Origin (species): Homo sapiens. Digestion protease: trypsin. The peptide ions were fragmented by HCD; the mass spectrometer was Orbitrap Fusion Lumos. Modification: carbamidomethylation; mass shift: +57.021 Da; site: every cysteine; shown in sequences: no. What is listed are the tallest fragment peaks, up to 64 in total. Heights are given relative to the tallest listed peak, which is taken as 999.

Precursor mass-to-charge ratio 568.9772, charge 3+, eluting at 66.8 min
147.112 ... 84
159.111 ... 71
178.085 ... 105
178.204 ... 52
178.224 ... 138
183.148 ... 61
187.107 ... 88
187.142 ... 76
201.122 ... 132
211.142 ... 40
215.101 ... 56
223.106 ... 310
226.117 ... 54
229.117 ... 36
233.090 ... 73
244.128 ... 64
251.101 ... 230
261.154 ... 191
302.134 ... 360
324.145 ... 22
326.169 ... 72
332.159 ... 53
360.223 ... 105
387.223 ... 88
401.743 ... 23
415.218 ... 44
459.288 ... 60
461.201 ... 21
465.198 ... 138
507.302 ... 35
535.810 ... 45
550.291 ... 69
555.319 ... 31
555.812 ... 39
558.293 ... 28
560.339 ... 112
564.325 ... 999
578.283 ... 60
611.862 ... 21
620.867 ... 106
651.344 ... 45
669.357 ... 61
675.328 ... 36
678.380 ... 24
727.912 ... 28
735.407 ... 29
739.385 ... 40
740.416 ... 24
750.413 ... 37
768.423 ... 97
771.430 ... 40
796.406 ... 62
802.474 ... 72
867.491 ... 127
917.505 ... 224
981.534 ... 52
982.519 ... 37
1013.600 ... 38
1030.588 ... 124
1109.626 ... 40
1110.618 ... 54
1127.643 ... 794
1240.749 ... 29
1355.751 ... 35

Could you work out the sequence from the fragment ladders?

Taking the precursor at m/z 568.9772 with its charge of 3+, we get a neutral mass of 1703.910 Da.

y series, read from the C-terminus, beginning at water plus a proton (19.018):
y1 147.112: +128.094 = K
y2 261.154: +114.042 = N
y3 360.223: +99.069 = V
y4 459.288: +99.065 = V
y5 560.339: +101.051 = T
y 802.474: +242.135 = tentatively E + L/I, or K + N, order unknown
y 917.505: +115.031 = D
y 1030.588: +113.083 = L/I
y 1127.643: +97.055 = P
y 1355.751: +228.108 = tentatively D + L/I, or E + V, or M + P, order unknown
Last y ion to MH+: 349.17 = a stretch that the mass alone does not identify

We read the b series from the N-terminus, starting from a proton (1.007):
b2 251.101: +250.094 = tentatively S + Y, order unknown
b4 465.198: +214.097 = tentatively D + V, order unknown
b5 578.283: +113.085 = L/I
b6 675.328: +97.045 = P

b 251.101 plus y 1355.751 differs from the neutral mass plus two protons by 99.07 = V
b 465.198 plus y 1355.751 differs from the neutral mass plus two protons by 115.02 = D

Result: [gap 250.094]VDLPLD[gap 242.135]TVVNK, incomplete where a mass is shown. L stands for leucine or isoleucine, which have the same mass.

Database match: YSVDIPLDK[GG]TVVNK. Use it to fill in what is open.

Gap 250.094 -> YS (250.095)
Gap 242.135 -> K[GG] (242.138)
Total: 1703.909 Da calculated, 1703.910 Da from the precursor.

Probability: 99%
Peak labels: 564.33 = y9^2+, 1127.64 = y9, 302.13 = internal SVD, 223.11 = a2, 251.10 = b2, 917.51 = y7, 261.15 = y2, 465.20 = b4, 201.12 = internal TV, 1030.59 = y8, 560.34 = y5, 620.87 = y10^2+, 360.22 = y3, 768.42 = internal PLDK[GG]TV, 187.11 = internal SV, 147.11 = y1, 233.09 = b2-18, 326.17 = internal DIP, 802.47 = y6, 159.11 = internal SV-28, 550.29 = a5, 244.13 = y2-17, 183.15 = internal IP-28, 669.36 = internal PLDK[GG]T, 459.29 = y4, 578.28 = b5, 215.10 = internal VD, 1110.62 = y9-17, 332.16 = b3-18, 415.22 = internal SVDI, 211.14 = internal IP, 771.43 = y13^2+, 1109.63 = y9-18, 555.81 = y9-17^2+, 229.12 = internal DI, 675.33 = b6, 1355.75 = y11, 555.32 = y9-18^2+, 727.91 = y12^2+, 678.38 = y11^2+, 401.74 = y6^2+, 611.86 = y10-18^2+